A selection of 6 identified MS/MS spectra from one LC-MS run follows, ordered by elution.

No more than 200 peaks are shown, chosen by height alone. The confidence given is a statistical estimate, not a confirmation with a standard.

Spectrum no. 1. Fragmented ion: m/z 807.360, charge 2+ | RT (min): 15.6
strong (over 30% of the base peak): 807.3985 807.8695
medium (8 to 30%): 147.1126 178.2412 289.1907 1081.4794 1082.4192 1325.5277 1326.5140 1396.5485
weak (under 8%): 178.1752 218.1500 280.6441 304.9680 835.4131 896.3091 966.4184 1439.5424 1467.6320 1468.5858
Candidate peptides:
1. TLRDEYGMDEDAAK: 90%
Monoisotopic mass: 1612.7039 Da | Share of listed intensity explained: 29% | Residues whose order the peaks leave open: T1-M8, E10-D11
Fragment annotation: 147.1126 y1, 218.1500 y2, 289.1907 y3, 966.4184 b8, 1081.4794 b9, 1325.5277 b11, 1396.5485 b12, 1467.6320 b13

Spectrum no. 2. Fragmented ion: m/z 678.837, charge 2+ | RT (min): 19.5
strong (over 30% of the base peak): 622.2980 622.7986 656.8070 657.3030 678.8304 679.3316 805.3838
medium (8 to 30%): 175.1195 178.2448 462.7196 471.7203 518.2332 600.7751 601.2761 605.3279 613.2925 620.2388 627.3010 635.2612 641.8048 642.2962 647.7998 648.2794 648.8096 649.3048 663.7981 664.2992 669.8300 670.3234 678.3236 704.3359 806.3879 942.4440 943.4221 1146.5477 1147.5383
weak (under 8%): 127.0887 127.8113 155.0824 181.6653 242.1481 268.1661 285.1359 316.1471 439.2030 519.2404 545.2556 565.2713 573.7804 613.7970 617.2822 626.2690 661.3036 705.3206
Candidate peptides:
1. LPGFHTSVGGGGDR: 99%
Monoisotopic mass: 1355.6582 Da | Share of listed intensity explained: 36% | Residues whose order the peaks leave open: P2-G3, S7-V8, G9-D13
Fragment annotation: 127.0887 internal PG-CO, 155.0824 internal PG, 175.1195 y1, 268.1661 b3, 285.1359 internal FH, 462.7196 y10-H2O 2+, 471.7203 y10 2+, 518.2332 y6, 519.2404 y6 13C, 545.2556 y11 2+, 613.2925 y13-H2O 2+, 613.7970 y13-H2O 2+ 13C, 622.2980 y13 2+, 622.7986 y13 2+ 13C, 669.8300 parent-H2O 2+, 670.3234 parent-NH3 2+, 704.3359 y8, 805.3838 y9, 806.3879 y9 13C, 942.4440 y10

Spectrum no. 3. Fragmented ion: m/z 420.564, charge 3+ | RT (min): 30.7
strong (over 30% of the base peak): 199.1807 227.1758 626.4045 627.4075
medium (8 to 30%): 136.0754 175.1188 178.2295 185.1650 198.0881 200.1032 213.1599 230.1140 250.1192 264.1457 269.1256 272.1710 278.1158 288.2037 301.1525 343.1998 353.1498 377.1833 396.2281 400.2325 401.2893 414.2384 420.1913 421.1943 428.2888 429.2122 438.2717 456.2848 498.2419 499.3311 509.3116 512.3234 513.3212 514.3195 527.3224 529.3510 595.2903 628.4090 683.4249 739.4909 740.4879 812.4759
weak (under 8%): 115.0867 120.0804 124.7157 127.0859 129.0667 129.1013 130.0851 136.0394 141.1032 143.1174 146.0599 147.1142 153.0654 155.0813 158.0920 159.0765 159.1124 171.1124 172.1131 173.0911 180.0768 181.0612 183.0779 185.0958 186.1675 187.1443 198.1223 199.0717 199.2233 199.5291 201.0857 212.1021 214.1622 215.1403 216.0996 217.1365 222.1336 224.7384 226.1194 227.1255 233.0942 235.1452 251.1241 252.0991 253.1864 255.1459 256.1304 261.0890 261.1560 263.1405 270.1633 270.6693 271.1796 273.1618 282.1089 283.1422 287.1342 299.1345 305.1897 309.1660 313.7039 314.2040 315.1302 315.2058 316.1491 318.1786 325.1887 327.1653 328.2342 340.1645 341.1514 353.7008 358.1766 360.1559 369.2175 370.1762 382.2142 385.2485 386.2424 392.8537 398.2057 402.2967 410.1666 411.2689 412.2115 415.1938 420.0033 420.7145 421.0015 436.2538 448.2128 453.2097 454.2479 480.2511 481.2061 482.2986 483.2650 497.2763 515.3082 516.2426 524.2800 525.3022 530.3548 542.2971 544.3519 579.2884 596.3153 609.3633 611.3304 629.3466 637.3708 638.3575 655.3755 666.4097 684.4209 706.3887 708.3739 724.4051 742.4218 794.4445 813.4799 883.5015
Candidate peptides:
1. NYVAEGPQILR: 99%
Monoisotopic mass: 1258.6670 Da | Share of listed intensity explained: 28% | Residues whose order the peaks leave open: N1-Y2
Fragment annotation: 136.0754 imm(Y), 158.0920 y1-NH3, 175.1188 y1, 250.1192 a2, 251.1241 a2 13C, 261.0890 b2-NH3, 271.1796 y2-NH3, 278.1158 b2, 283.1422 internal GPQ, 288.2037 y2, 305.1897 y5-NH3 2+, 313.7039 y5 2+, 314.2040 y5 2+ 13C, 360.1559 b3-NH3, 377.1833 b3, 396.2281 internal GPQI, 401.2893 y3, 402.2967 y3 13C, 448.2128 b4, 512.3234 y4-NH3, 529.3510 y4, 530.3548 y4 13C, 609.3633 y5-NH3, 626.4045 y5, 627.4075 y5 13C, 628.4090 y5 13C2, 666.4097 y6-NH3, 683.4249 y6, 794.4445 y7-H2O, 812.4759 y7, 813.4799 y7 13C, 883.5015 y8

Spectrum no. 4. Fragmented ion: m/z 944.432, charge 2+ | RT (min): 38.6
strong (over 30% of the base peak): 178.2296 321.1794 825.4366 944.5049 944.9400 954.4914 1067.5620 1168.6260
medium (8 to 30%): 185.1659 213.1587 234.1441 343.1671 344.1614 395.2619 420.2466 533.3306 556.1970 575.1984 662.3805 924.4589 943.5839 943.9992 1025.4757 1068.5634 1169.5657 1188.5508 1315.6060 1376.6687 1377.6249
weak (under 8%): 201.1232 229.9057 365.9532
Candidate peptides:
1. IDDDNM(+15.99)TLEYELVSSK: 99%
Monoisotopic mass: 1886.8455 Da | Share of listed intensity explained: 47% | Residues whose order the peaks leave open: I1-M6, S15-K16
Fragment annotation: 185.1659 internal LV-CO, 201.1232 a2, 213.1587 internal LV, 234.1441 y2, 321.1794 y3, 420.2466 y4, 533.3306 y5, 556.1970 b5-NH3, 662.3805 y6, 825.4366 y7, 954.4914 y8, 1067.5620 y9, 1068.5634 y9 13C, 1168.6260 y10

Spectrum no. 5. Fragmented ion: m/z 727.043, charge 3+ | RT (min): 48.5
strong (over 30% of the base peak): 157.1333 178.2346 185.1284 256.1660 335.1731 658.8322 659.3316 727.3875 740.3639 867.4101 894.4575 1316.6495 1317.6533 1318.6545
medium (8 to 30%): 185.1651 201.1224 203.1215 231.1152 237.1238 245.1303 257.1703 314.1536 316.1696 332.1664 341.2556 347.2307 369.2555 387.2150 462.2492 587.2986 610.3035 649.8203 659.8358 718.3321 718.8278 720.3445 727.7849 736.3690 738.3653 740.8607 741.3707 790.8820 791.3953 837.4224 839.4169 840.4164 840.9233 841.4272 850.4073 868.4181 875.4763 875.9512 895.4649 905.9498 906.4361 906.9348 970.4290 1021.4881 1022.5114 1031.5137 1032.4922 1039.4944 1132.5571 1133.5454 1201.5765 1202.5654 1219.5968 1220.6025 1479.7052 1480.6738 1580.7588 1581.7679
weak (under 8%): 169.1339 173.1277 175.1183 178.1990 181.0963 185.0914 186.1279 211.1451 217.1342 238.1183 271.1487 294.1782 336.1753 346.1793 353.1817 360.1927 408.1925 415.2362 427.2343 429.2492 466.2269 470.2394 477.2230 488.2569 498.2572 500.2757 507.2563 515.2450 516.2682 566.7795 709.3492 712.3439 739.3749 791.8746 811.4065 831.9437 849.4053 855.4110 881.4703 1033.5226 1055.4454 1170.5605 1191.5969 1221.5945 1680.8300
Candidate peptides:
1. LAALMVTYPSTHGVFEDSIK: 99%
Monoisotopic mass: 2178.1031 Da | Share of listed intensity explained: 61% | Residues whose order the peaks leave open: F15-E16, S18-K20
Fragment annotation: 157.1333 a2, 173.1277 internal VT-CO, 185.0914 internal PS, 185.1284 b2, 201.1224 internal VT, 203.1215 internal MV-CO, 231.1152 internal MV, 245.1303 internal LM, 256.1660 b3, 257.1703 b3 13C, 314.1536 internal MVT-H2O, 316.1696 internal ALM, 332.1664 internal MVT, 341.2556 a4, 347.2307 y3, 369.2555 b4, 415.2362 internal ALMV, 462.2492 y4, 507.2563 y9-H2O 2+, 516.2682 y9 2+, 566.7795 y10 2+, 610.3035 y11 2+, 649.8203 y12-H2O 2+, 658.8322 y12 2+, 659.3316 y12 2+ 13C, 659.8358 y12 2+ 13C2, 720.3445 y6-H2O, 738.3653 y6, 739.3749 y6 13C, 740.3639 y13 2+, 740.8607 y13 2+ 13C, 790.8820 y14 2+, 837.4224 y7, 840.4164 y15 2+, 840.9233 y15 2+ 13C, 841.4272 y15 2+ 13C2, 894.4575 y8, 895.4649 y8 13C, 905.9498 y16 2+, 1031.5137 y9, 1033.5226 y19 2+, 1132.5571 y10, 1201.5765 y11-H2O, 1202.5654 y11-NH3, 1219.5968 y11, 1220.6025 y11 13C, 1316.6495 y12, 1317.6533 y12 13C, 1318.6545 y12 13C2, 1479.7052 y13, 1580.7588 y14, 1581.7679 y14 13C

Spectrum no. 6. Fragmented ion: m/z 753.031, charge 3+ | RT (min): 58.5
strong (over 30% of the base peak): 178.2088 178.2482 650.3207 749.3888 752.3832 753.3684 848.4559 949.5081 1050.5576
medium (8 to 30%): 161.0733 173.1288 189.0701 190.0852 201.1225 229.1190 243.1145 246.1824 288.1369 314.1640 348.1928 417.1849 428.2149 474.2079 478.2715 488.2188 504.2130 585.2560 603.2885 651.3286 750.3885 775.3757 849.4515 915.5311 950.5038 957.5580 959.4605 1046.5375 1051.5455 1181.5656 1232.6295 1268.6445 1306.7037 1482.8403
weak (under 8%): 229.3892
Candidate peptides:
1. GMVESTAVDVSMTTVVGDTMVK: 99%
Monoisotopic mass: 2256.0688 Da | Share of listed intensity explained: 55% | Residues whose order the peaks leave open: G1-M2, T6-V8, D9-V10, S11-M12, G17-D18, T19-M20, V21-K22
Fragment annotation: 161.0733 a2, 173.1288 internal TV-CO, 189.0701 b2, 201.1225 internal TV, 229.1190 internal VE, 246.1824 y2, 288.1369 b3, 417.1849 b4, 478.2715 y4, 504.2130 b5, 650.3207 y6, 651.3286 y6 13C, 749.3888 y7, 750.3885 y7 13C, 775.3757 b8, 848.4559 y8, 849.4515 y8 13C, 949.5081 y9, 950.5038 y9 13C, 1050.5576 y10, 1268.6445 y12

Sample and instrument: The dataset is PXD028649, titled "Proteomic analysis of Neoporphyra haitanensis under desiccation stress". The origin of the sample is Pyropia haitanensis. Conditions of this sample: material: thalli; treatment: desiccation to 5% relative water content. Cleaved with trypsin. Mass spectrometer Orbitrap Fusion Lumos, fragmentation HCD.